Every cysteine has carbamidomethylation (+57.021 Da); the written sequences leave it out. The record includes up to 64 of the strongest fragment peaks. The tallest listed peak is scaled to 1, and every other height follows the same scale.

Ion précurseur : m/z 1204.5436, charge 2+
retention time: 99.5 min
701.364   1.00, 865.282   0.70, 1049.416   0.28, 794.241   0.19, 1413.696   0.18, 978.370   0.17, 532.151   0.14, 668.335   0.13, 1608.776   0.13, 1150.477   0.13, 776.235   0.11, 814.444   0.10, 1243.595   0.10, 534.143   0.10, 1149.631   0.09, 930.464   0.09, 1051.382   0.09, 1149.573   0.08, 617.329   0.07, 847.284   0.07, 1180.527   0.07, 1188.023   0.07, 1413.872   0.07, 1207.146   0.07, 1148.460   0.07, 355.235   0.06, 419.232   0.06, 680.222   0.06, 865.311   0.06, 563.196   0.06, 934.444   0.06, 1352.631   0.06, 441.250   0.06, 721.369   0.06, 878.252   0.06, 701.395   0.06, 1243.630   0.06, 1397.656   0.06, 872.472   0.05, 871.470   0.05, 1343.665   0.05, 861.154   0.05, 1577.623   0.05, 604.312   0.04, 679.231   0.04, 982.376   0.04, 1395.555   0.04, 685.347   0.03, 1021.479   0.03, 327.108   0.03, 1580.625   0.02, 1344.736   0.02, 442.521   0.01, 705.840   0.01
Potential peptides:
#1 CAGMEFDAIAVNEEGIPYFFK (very likely)
Modifications: only the fixed ones; Molecular formula: C110H158N24O33S2; Calculated mass: 2407.0865 Da; Error: -5.7 ppm; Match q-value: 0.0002; Precursor neutral mass: 2407.073 Da; Order taken from the database: C1-E5, F6-I9, A10-V11, N12-E14, F19-K21
Explained peaks: int. AIAV at 355.235, y3+ at 441.250, y4+ at 604.312, y5+ at 701.364, y6+ at 814.444, y7+ at 871.470, y7+ isotope at 872.472, y16++ at 930.464, y10+ at 1243.595, y12+ at 1413.696, b15-NH3+ at 1577.623

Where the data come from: enzyme=trypsin. What were the spectra measured on? timsTOF Pro.